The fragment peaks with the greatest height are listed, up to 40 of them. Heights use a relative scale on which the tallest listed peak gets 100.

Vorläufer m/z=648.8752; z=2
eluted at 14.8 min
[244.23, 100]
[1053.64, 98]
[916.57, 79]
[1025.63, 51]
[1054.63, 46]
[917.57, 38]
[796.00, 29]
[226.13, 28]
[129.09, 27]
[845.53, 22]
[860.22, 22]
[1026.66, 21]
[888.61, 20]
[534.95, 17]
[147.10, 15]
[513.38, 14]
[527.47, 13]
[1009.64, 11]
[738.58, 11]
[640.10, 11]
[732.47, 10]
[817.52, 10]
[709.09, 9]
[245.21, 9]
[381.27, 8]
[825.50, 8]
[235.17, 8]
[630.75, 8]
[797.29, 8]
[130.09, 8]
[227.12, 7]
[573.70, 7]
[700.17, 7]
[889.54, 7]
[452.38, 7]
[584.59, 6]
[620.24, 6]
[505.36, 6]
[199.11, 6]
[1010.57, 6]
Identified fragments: y1 at 147.10 | y2 at 244.23 | y3 at 381.27 | y4 at 452.38 | y9²⁺ at 534.95 | b6 at 732.47 | b7 at 845.53 | b8 at 916.57 | b9 at 1053.64 | b9²⁺ at 527.47 | y1-H2O at 129.09 | y2-H2O at 226.13 | a7 at 817.52 | a8 at 888.61 | a9 at 1025.63 | parent-H2O²⁺ at 640.10 | b8+i at 917.57 | b9+i at 1054.63
Shortlist: {"LDRLAYIAHPK": "99%"}
Modified residues: none
Formula: C60H97N17O15
Monoisotopic mass: 1295.7350 Da
Share of listed intensity explained: 73%
Bond coverage: 6 of 10
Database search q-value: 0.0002
Protein: Large ribosomal subunit protein eL29 (RPL29, P47914)
Location: 93-103
Measured neutral mass: 1295.736 Da

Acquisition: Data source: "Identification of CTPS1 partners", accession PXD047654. The material is from Homo sapiens. Sample details: strain: HEK293T; material: cells; extract: GFP-Trap immunoprecipitate, on-bead tryptic digest. Digestion protease: trypsin. Spectra were acquired by HCD fragmentation; the instrument was Orbitrap Fusion. The fragment scans are low resolution (about ±0.5 m/z).